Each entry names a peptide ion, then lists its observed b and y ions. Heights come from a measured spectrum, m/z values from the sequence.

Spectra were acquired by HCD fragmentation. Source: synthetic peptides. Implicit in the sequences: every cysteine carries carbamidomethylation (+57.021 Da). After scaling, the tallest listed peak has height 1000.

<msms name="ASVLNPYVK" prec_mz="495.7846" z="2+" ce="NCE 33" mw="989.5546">
<productMz>147.11 159.08 246.18 258.14 371.23 409.24 460.27 506.30 620.34 733.42 832.49 919.52</productMz>
<relInt>261 213 124 79 29 77 37 735 639 1000 406 117</relInt>
<ann>"y1+" "b2+" "y2+" "b3+" "b4+" "y3+" "y8++" "y4+" "y5+" "y6+" "y7+" "y8+"</ann>
</msms>

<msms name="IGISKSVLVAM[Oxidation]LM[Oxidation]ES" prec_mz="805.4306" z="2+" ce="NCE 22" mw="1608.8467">
<productMz>171.11 235.09 284.20 371.23 382.13 484.81 495.21 499.32 558.33 586.36 614.87 642.25 663.84 685.42 688.39 713.28 720.38 748.89 752.91 798.51 812.35 897.58 925.44 968.61 1024.51 1111.54 1115.65 1228.73 1239.63 1326.66 1375.77</productMz>
<relInt>3 27 18 19 206 4 181 49 68 37 102 245 42 226 274 828 52 24 439 359 261 1000 195 269 20 34 137 131 13 27 39</relInt>
<ann>"b2+" "y2+" "b3+" "b4+" "y3+" "b10++" "y4+" "b5+" "b11++" "b6+" "b12++" "y5+" "y12++" "b7+" "b13++" "y6+" "y13++" "y14++" "b14++" "b8+" "y7+" "b9+" "y8+" "b10+" "y9+" "y10+" "b11+" "b12+" "y11+" "y12+" "b13+"</ann>
</msms>

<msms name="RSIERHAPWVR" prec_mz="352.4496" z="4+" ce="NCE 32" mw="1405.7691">
<productMz>175.12 260.48 274.19 279.16 321.69 357.22 390.22 425.74 460.27 461.26 486.27 557.32 642.37</productMz>
<relInt>1000 61 523 229 610 61 614 278 791 198 180 453 270</relInt>
<ann>"y1+" "b6+++" "y2+" "y4++" "b5++" "b3+" "b6++" "b7++" "y3+" "y7++" "b4+" "y4+" "b5+"</ann>
</msms>

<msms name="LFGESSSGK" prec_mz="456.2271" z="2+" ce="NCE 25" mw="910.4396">
<productMz>147.11 204.13 261.16 291.17 318.18 378.20 399.69 447.22 465.23 594.27 651.29 798.36</productMz>
<relInt>16 19 280 8 21 14 73 38 73 35 1000 269</relInt>
<ann>"y1+" "y2+" "b2+" "y3+" "b3+" "y4+" "y8++" "b4+" "y5+" "y6+" "y7+" "y8+"</ann>
</msms>

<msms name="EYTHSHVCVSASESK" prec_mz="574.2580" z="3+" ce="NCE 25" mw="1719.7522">
<productMz>147.11 234.14 293.11 304.65 354.18 378.16 394.16 427.69 434.20 450.22 483.73 507.71 521.26 552.26 557.24 595.78 600.76 608.29 636.28 664.31 679.79 707.36 714.83 744.31 755.31 787.83 796.36 854.38 867.39 966.46 1014.41 1113.48 1190.55</productMz>
<relInt>78 598 143 15 14 109 31 162 143 81 275 288 133 74 158 392 65 603 61 405 70 356 1000 147 182 43 62 51 420 57 16 15 22</relInt>
<ann>"y1+" "y2+" "b2+" "y6++" "y7++" "b6++" "b3+" "b7++" "y8++" "y4+" "y9++" "b8++" "y5+" "y10++" "b9++" "y11++" "b10++" "y6+" "b11++" "y12++" "b12++" "y7+" "y13++" "b13++" "b6+" "b14++" "y14++" "b7+" "y8+" "y9+" "b8+" "b9+" "y11+"</ann>
</msms>

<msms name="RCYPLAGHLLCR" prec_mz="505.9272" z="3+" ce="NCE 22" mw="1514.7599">
<productMz>175.12 289.13 335.15 345.67 349.69 378.20 381.19 413.72 448.23 478.23 480.20 534.77 561.32 591.32 690.34 755.40 761.38 818.40 826.44</productMz>
<relInt>122 251 107 73 332 345 89 254 648 991 184 418 1000 145 179 230 112 413 189</relInt>
<ann>"y1+" "b4++" "y2+" "b5++" "y5++" "y6++" "b6++" "y7++" "y3+" "b8++" "b3+" "b9++" "y4+" "b10++" "b5+" "y6+" "b6+" "b7+" "y7+"</ann>
</msms>

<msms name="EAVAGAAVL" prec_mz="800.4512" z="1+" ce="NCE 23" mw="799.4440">
<productMz>201.09 300.16 371.19 428.21 430.27 499.25 501.30 570.29 600.37 669.36</productMz>
<relInt>19 33 51 51 43 338 117 1000 25 922</relInt>
<ann>"b2+" "b3+" "b4+" "b5+" "y5+" "b6+" "y6+" "b7+" "y7+" "b8+"</ann>
</msms>

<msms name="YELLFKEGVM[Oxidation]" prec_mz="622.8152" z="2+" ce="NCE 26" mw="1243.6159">
<productMz>166.05 265.12 293.11 322.14 363.68 406.20 420.22 451.19 476.76 519.28 541.28 579.28 666.35 726.35 794.44 839.43 923.49 952.52 980.51 1079.58 1081.56</productMz>
<relInt>209 489 1000 21 4 559 13 57 68 113 10 242 41 912 7 583 24 771 25 120 67</relInt>
<ann>"y1+" "y2+" "b2+" "y3+" "y6++" "b3+" "y7++" "y4+" "y8++" "b4+" "y9++" "y5+" "b5+" "y6+" "b6+" "y7+" "b7+" "y8+" "b8+" "b9+" "y9+"</ann>
</msms>

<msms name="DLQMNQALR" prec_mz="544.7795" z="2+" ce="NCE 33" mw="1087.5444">
<productMz>175.12 229.12 288.20 357.18 359.24 430.72 487.30 601.34 732.38 860.44</productMz>
<relInt>336 318 199 196 189 46 144 557 1000 629</relInt>
<ann>"y1+" "b2+" "y2+" "b3+" "y3+" "y7++" "y4+" "y5+" "y6+" "y7+"</ann>
</msms>

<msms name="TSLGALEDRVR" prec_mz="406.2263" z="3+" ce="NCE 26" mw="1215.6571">
<productMz>175.12 189.09 215.65 273.16 274.19 302.17 337.68 359.19 394.22 429.74 430.29 458.25 514.80 543.31 545.32 558.31 674.36 787.44 915.50</productMz>
<relInt>27 140 37 43 6 2 7 2 45 66 27 871 1000 2 6 417 4 2 2</relInt>
<ann>"y1+" "b2+" "y3++" "y4++" "y2+" "b3+" "y5++" "b4+" "y6++" "y7++" "y3+" "y8++" "y9++" "b6+" "y4+" "y10++" "y5+" "y6+" "y8+"</ann>
</msms>